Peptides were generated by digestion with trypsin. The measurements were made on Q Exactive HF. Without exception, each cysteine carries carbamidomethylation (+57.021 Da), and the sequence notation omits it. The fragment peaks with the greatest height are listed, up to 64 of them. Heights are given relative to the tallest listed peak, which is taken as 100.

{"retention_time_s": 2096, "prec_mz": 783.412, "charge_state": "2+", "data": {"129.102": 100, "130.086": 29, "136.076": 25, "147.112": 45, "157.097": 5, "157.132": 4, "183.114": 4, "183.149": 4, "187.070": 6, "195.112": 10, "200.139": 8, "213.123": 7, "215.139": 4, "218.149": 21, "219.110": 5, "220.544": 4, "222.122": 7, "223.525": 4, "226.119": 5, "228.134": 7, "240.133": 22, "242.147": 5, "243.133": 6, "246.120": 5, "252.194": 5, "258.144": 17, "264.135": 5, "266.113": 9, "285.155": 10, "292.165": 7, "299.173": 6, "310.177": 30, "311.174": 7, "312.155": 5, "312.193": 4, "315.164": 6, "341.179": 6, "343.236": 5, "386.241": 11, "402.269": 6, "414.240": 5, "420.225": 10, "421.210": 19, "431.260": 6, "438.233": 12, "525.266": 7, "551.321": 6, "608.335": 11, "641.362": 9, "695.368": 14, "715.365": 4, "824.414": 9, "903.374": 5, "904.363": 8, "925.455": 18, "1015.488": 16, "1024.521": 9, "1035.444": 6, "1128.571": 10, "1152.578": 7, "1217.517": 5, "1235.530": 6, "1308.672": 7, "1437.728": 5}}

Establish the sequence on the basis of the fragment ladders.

With a charge of 2+, the precursor at m/z 783.412 amounts to 1564.809 Da as a neutral molecule.

y series from the C-terminal end, starting value H2O + H+ (19.018):
y1 147.112: +128.094 = K
y2 310.177: +163.065 = Y
y3 438.233: +128.056 = Q
y4 551.321: +113.088 = L/I
y5 608.335: +57.014 = G
y6 695.368: +87.033 = S
y7 824.414: +129.046 = E
y8 925.455: +101.041 = T
y9 1024.521: +99.066 = V
y10 1152.578: +128.057 = Q
y? 1308.672: +156.094 = a mass that would fit R, or G + V
y? 1437.728: +129.056 = E
MH+ minus the last y ion: 128.09 = K

b-ion ladder, read starting at the N-terminus, from a single proton (1.007):
b2 258.144: +257.137 = a mass that would fit E + K, or R + T
b3 315.164: +57.020 = G
b4 414.240: +99.076 = V
b6 641.362: +227.122 = a mass that would fit A + R, or L/I + N, or Q + V
b? 1015.488: +374.126 = an unread stretch
b? 1128.571: +113.083 = L/I
From the final b ion to the whole peptide (MH+ minus water): 419.24 = an unread stretch

Matched peptide: KEGVQVTESGLQYK. Calculated mass: 1564.810 Da. These steps cannot tell L from I.

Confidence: 99%
Annotated peaks:
m/z 147.112: y1
m/z 310.177: y2
m/z 438.233: y3
m/z 551.321: y4
m/z 608.335: y5
m/z 695.368: y6
m/z 824.414: y7
m/z 925.455: y8
m/z 1024.521: y9
m/z 1152.578: y10
m/z 1308.672: y12
m/z 1437.728: y13
m/z 258.144: b2
m/z 315.164: b3
m/z 414.240: b4
m/z 641.362: b6
m/z 1015.488: b10
m/z 1128.571: b11
m/z 129.102: y1-H2O
m/z 130.086: y1-NH3
m/z 292.165: y2-H2O
m/z 420.225: y3-H2O
m/z 421.210: y3-NH3
m/z 240.133: b2-H2O
m/z 525.266: b5-NH3
m/z 157.097: internal-GV
m/z 187.070: internal-EG
m/z 200.139: internal-VQ-CO
m/z 228.134: internal-VQ
m/z 242.147: internal-LQ
m/z 285.155: internal-GVQ
m/z 136.076: imm(Y)